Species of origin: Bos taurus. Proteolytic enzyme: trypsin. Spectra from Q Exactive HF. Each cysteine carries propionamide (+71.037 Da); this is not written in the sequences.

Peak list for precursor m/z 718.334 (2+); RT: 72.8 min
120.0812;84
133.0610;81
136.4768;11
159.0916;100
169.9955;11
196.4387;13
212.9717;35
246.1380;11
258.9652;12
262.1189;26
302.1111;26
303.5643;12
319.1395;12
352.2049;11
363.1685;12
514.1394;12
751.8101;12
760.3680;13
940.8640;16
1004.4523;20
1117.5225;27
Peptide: FNTFIHEDLWN
Confidence in the match: 0.99
Calculated monoisotopic mass: 1434.6568 Da
Matched intensity: 72%
Bond coverage: 6 of 10
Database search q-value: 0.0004
Taxon: Bos taurus
Precursor neutral mass: 1434.653 Da
Specificity: one end was not made by the enzyme
Stretches of unproven order: F1-N2, F4-H6, E7-D8
Peak assignments: {"159.0916": "W immonium", "120.0812": "F immonium", "133.0610": "y1", "1117.5225": "b9", "302.1111": "y2-NH3", "262.1189": "b2", "1004.4523": "b8", "760.3680": "b6", "363.1685": "b3", "319.1395": "y2"}